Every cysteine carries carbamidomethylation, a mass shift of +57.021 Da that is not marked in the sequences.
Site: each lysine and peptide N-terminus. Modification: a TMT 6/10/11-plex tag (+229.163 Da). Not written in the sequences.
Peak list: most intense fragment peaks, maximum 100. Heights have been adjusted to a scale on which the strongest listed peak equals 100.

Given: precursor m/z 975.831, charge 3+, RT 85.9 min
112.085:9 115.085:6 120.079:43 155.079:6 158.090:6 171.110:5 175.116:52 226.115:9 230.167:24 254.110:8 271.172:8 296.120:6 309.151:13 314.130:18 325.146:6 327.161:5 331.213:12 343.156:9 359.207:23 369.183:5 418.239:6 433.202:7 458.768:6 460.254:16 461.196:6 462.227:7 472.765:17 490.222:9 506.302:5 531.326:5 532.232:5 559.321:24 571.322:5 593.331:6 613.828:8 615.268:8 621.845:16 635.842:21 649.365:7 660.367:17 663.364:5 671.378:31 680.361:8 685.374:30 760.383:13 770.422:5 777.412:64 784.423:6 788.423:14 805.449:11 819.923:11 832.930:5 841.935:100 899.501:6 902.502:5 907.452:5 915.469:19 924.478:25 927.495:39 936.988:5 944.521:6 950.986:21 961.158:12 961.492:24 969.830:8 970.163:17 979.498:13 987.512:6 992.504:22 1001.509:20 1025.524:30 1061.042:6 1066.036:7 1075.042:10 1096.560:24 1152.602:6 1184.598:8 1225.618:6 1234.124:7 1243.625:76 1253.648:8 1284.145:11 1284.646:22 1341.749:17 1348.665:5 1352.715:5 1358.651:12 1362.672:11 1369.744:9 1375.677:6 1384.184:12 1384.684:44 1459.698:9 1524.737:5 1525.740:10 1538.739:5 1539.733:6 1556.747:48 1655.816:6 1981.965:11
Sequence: ETVTQRPGATVPTDFATFPSSAFLR - 99%
PTMs: only the fixed ones | Molecular formula: C129[13C]4H206N33[15N]O40 | Explained intensity: 76% | Bond coverage: 19 of 24 | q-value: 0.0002 | From protein: Dynactin subunit 1 (Dctn1, O08788) | Measured neutral mass: 2924.471 Da | Order taken from the database: P7-T10, A22-L24
Identified fragments:
m/z 841.935: b14^2
m/z 1243.625: y11
m/z 777.412: y7
m/z 175.116: y1
m/z 1556.747: y14
m/z 120.079: immonium F
m/z 927.495: b6-17
m/z 685.374: b11^2
m/z 1025.524: y9
m/z 924.478: y8
m/z 230.167: tag ion
m/z 1096.560: y10
m/z 559.321: b3
m/z 359.207: b1
m/z 1284.646: y24^2 M+1
m/z 992.504: b17-18^2
m/z 635.842: b10^2
m/z 950.986: b16^2
m/z 1001.509: b17^2
m/z 915.469: b15^2
m/z 314.130: internal-PTD
m/z 970.163: p-17^3
m/z 660.367: b4
m/z 1341.749: a11
m/z 472.765: b6^2
m/z 460.254: b2
m/z 788.423: b5
m/z 760.383: y7-17
m/z 331.213: a1
m/z 1358.651: y12
m/z 1284.145: y24^2
m/z 1981.965: y19
m/z 1075.042: b18^2
m/z 490.222: internal-PSSAF
m/z 1369.744: b11
m/z 226.115: internal-PGA
m/z 1459.698: y13
m/z 112.085: immonium R-17
m/z 343.156: internal-PSSA
m/z 1253.648: b10-17
m/z 680.361: y6
m/z 969.830: p-18^3
m/z 271.172: y2-17
m/z 1066.036: b18-18^2
m/z 433.202: internal-TFPS
m/z 784.423: b13^2
m/z 593.331: y5
m/z 296.120: internal-PTD-18
m/z 158.090: y1-17
m/z 944.521: b6
m/z 1152.602: b9-17
m/z 461.196: internal-PTDF
m/z 1655.816: y15
m/z 418.239: y3-17
m/z 155.079: internal-PG
m/z 1225.618: y11-18
m/z 1539.733: y14-17
m/z 327.161: internal-PGAT
m/z 506.302: y4
m/z 531.326: a3
m/z 1538.739: y14-18
m/z 532.232: internal-PTDFA
m/z 1352.715: b11-17
m/z 907.452: y8-17
m/z 832.930: b14-18^2

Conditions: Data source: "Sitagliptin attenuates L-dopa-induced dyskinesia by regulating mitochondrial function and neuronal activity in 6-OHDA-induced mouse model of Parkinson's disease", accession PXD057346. The sample under study is from Mus musculus. The sample: run type: fraction series; material: striatum; mixed conditions: vehicle + L-dopa and sitagliptin + L-dopa; fraction: fraction 09. Digested with trypsin. Spectra from Orbitrap Exploris 240, fragmentation method HCD.